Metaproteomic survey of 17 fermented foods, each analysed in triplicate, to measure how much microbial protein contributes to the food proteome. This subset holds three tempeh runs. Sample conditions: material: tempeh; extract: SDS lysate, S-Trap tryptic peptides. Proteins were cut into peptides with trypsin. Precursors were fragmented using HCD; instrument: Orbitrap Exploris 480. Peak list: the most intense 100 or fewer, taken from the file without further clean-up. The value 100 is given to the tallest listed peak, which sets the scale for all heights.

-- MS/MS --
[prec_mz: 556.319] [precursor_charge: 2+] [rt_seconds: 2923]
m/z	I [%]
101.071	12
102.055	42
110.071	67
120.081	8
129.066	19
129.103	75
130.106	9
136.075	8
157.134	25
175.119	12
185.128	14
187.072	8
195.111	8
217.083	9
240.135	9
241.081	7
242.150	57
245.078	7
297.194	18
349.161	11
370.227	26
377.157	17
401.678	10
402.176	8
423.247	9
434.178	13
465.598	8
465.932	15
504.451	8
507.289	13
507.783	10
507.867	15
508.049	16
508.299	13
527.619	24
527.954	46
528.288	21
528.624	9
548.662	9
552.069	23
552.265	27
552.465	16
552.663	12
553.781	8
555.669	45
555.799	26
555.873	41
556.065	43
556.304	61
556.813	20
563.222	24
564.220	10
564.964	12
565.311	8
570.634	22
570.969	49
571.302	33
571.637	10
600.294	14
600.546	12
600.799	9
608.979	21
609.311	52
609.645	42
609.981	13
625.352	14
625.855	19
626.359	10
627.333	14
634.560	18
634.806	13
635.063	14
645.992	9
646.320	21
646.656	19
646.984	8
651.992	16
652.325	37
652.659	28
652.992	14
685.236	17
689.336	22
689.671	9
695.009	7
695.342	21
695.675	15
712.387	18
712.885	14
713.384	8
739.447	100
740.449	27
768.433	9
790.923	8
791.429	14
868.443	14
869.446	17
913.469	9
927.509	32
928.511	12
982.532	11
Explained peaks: 739.447 [y6], 370.227 [y6++], 927.509 [y8], 185.128 [b2], 242.150 [b3], 129.103 [y1-H2O], 565.311 [b6-H2O], 157.134 [a2], 102.055 [imm. E], 130.106 [y1-H2O isotope], 740.449 [y6 isotope], 928.511 [y8 isotope]
Call: ALGMPLERPK (prob. 90%)
Modified residues: none
Chemical formula: C49H86N14O13S
Monoisotopic mass: 1110.6219 Da
Intensity explained: 21%
Backbone bonds with an ion: 3 of 9
Measured neutral mass: 1110.623 Da
Order taken from the database: A1-L2, P5-K10